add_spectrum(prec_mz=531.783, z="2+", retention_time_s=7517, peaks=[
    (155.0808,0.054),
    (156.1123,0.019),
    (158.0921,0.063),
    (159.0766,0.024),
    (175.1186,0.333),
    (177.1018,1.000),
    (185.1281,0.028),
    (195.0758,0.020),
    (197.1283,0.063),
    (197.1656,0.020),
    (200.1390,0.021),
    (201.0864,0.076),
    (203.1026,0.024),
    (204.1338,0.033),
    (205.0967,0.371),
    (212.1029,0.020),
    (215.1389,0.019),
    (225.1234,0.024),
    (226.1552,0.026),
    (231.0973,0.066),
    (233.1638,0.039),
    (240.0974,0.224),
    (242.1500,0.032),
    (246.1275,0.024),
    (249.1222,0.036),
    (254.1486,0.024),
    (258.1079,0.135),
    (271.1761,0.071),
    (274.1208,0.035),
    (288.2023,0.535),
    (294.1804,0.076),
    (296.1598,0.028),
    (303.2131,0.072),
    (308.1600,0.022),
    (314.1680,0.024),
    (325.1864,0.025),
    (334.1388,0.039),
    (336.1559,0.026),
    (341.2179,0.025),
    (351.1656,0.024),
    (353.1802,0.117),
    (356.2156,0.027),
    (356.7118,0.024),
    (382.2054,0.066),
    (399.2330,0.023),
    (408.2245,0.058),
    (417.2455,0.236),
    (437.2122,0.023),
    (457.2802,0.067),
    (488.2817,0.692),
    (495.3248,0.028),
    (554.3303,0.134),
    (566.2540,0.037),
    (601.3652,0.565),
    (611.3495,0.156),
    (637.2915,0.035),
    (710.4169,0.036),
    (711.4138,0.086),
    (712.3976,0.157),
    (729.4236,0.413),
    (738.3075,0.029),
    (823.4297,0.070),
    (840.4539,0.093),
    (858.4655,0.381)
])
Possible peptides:
  GFEQLAELR, confident, 99%
Calculated monoisotopic mass: 1061.5506 Da
Backbone bonds with an ion: 7 of 8
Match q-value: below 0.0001
From protein: ProQ/FinO domain-containing protein (PA2582, Q9I0Q4)
Taxon: Pseudomonas aeruginosa
Measured neutral mass: 1061.551 Da
Order not fixed by the main ion series: G1-F2
What each peak is:
ion	m/z
y1-NH3	158.0921
y1	175.1186
a2	177.1018
internal LA	185.1281
internal AE	201.0864
b2	205.0967
internal EQ-H2O	240.0974
internal QL	242.1500
internal EQ	258.1079
y2-NH3	271.1761
y2	288.2023
internal LAE-H2O	296.1598
internal LAE	314.1680
b3	334.1388
y3-H2O	399.2330
y3	417.2455
y4	488.2817
y5	601.3652
y6-H2O	711.4138
y6-NH3	712.3976
y6	729.4236
y7-H2O	840.4539
y7	858.4655

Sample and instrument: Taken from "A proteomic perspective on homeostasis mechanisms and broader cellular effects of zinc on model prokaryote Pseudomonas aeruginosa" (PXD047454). The sample was prepared from Pseudomonas aeruginosa PAO1. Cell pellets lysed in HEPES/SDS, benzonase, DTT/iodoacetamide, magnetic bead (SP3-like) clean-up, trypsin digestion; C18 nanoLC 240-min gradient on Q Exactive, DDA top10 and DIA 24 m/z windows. Sample details: material: cells; medium: M9 minimal medium; time: 16 h (mid-log phase). Digest: trypsin. Mass spectrometer: Q Exactive.